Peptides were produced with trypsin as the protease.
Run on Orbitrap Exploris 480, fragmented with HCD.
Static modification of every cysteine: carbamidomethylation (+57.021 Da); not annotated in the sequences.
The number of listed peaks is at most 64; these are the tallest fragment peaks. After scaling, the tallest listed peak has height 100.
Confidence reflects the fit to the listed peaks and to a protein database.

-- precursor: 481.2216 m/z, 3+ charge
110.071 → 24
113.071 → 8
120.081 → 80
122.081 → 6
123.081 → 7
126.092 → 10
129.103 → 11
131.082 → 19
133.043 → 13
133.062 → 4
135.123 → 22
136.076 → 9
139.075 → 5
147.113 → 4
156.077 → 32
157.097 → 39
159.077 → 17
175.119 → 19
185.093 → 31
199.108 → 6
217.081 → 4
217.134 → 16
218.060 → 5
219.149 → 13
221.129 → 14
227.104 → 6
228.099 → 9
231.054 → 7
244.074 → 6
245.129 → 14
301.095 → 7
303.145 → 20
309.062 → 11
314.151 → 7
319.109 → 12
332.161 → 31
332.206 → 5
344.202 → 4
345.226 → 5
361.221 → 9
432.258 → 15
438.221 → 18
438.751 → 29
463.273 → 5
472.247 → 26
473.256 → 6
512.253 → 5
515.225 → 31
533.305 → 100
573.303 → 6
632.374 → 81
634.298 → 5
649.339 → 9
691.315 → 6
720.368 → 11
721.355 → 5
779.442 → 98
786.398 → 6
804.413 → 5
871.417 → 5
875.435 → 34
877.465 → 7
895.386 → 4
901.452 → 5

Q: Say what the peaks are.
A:
110.071	Imm-H
120.081	Imm-F
131.082	a2
133.043	Imm-C(cam)
156.077	y1
159.077	b2
301.095	b3-H2O
303.145	y2
319.109	b3
361.221	int. PEK(+6)
438.221	y7++
515.225	y4
649.339	y5
720.368	int. PEK(+6)PDF
875.435	y7

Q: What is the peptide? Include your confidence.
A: TGCTFPEK(+6)PDFH
How sure: near certain